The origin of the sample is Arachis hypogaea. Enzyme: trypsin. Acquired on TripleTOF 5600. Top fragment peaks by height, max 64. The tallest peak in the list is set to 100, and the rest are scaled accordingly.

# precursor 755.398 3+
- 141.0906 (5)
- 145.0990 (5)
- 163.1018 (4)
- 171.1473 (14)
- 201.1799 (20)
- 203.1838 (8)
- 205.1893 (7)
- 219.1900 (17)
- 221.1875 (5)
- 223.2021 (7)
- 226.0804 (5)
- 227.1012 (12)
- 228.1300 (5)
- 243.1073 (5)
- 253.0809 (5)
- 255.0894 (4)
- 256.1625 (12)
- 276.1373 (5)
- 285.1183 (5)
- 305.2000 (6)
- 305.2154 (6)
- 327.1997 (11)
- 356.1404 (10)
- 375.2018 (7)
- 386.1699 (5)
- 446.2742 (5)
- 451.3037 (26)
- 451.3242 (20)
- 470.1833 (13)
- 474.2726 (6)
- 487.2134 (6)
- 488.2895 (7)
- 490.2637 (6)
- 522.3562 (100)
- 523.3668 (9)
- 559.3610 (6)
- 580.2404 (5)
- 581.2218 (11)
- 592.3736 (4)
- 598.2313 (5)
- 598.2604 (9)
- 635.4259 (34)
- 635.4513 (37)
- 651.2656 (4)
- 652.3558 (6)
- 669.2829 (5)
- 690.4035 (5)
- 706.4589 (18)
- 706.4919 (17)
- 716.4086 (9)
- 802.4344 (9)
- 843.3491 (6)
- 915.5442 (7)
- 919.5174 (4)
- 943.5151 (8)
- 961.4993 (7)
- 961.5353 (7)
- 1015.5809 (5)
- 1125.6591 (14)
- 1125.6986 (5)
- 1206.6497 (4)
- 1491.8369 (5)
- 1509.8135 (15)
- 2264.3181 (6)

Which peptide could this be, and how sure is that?
VVGAFLESGTPEENQAIAK(itraq8)
P(correct): 99%
Alternative assignments: none found

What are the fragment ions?
* 522.3562 = y2
* 635.4513 = y3
* 451.3242 = y1
* 171.1473 = a2
* 256.1625 = b3
* 327.1997 = b4
* 716.4086 = b7
* 961.4993 = b10
* 375.2018 = int(VGAF)
* 652.3558 = y9++
* 474.2726 = b5
* 305.2154 = tag ion
* 446.2742 = a5
* 669.2829 = int(PEENQA)
* 1206.6497 = y8

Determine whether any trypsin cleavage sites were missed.
None.